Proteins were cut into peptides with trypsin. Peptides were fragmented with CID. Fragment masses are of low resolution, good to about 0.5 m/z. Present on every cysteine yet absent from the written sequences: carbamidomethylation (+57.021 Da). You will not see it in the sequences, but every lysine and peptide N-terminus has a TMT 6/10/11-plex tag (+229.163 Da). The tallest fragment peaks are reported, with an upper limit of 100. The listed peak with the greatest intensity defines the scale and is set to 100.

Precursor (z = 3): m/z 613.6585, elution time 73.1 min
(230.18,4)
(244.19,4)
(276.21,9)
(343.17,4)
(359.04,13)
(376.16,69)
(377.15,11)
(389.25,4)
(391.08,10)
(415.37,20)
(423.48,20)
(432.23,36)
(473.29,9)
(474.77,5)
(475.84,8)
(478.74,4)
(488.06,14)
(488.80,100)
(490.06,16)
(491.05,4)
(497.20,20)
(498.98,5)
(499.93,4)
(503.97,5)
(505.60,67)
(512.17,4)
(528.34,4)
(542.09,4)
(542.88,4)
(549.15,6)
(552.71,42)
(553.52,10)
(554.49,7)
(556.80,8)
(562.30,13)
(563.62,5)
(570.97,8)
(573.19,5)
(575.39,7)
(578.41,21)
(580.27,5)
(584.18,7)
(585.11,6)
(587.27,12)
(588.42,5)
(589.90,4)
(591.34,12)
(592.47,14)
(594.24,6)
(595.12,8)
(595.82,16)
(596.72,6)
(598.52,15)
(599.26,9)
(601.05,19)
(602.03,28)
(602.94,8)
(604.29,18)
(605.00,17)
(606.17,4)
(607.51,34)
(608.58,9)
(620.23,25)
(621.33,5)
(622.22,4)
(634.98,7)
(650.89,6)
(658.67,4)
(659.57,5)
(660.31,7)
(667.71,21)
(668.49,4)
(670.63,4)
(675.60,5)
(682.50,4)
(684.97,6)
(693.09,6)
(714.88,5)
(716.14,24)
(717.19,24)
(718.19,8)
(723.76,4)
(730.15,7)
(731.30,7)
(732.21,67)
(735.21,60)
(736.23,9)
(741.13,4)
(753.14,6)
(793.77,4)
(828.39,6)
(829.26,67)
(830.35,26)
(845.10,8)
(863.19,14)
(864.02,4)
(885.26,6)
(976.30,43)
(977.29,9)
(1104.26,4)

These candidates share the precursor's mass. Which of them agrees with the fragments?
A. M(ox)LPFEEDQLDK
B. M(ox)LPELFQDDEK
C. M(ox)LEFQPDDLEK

B, peptide M(ox)LPELFQDDEK. Matched b and y ion counts: 12 for A, 15 for B and 7 for C.

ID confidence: 99%
Interpreted peaks: 376.16 y1, 415.37 b5 2+, 432.23 y5 2+, 488.80 b6 2+, 490.06 b2, 491.05 b2 isotope, 505.60 y6 2+, 552.71 b7 2+, 562.30 y7 2+, 587.27 b3, 588.42 b3 isotope, 607.51 p-H2O 3+, 620.23 y3, 621.33 y3 isotope, 667.71 b9 2+, 716.14 b4, 717.19 y4-H2O, 732.21 b10 2+ or y10 2+, 735.21 y4, 736.23 y4 isotope, 829.26 b5, 830.35 b5 isotope, 863.19 y5, 864.02 y5 isotope, 976.30 b6, 977.29 b6 isotope